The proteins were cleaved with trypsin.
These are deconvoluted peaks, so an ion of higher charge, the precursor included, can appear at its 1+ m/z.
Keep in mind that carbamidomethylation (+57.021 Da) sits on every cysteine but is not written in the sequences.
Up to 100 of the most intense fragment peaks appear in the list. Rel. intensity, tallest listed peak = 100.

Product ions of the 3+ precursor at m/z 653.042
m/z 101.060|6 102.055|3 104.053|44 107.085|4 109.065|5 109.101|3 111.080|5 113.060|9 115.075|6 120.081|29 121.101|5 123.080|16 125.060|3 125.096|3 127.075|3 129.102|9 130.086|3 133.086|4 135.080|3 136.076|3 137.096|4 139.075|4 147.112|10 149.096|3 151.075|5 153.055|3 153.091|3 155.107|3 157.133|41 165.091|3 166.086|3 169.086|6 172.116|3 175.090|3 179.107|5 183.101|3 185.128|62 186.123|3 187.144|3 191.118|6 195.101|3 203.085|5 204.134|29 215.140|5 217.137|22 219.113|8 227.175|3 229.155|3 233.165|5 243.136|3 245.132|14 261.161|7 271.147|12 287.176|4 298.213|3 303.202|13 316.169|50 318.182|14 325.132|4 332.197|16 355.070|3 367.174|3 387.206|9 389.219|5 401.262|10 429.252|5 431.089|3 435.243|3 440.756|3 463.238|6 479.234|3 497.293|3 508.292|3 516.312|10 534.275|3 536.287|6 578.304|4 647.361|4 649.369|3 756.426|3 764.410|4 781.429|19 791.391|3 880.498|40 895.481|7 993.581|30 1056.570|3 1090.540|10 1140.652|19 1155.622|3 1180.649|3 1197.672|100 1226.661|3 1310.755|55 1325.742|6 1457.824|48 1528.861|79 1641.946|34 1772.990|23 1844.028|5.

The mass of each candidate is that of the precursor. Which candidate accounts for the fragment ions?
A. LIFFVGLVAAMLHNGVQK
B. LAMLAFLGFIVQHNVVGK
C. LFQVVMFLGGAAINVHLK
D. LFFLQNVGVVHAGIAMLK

Pick B, LAMLAFLGFIVQHNVVGK.

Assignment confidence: 99%
Labelled peaks: immonium M at 104.053, immonium F at 120.081, y1-H2O at 129.102, y1-NH3 at 130.086, y1 at 147.112, a2 at 157.133, int AM-CO at 175.090, b2 at 185.128, y2-H2O at 186.123, int AF-CO at 191.118, int AM at 203.085, y2 at 204.134, int ML-CO at 217.137, int AF at 219.113, int FL-CO at 233.165, int ML at 245.132, int FL at 261.161, y3 at 303.202, b3 at 316.169, int FLG at 318.182, int LAF at 332.197, int AMLA at 387.206, int AFLG at 389.219, b4 at 429.252, y8^2 at 440.756, int MLAF at 463.238, int VQHN at 479.234, y9^2 at 497.293, y5 at 516.312, b6 at 647.361, y14-NH3^2 at 756.426, y7-NH3 at 764.410, y7 at 781.429, y8 at 880.498, y9 at 993.581, y10 at 1140.652, y11-NH3 at 1180.649, y11 at 1197.672, y12 at 1310.755, y13 at 1457.824, y14 at 1528.861, y15 at 1641.946, y16 at 1772.990, y17 at 1844.028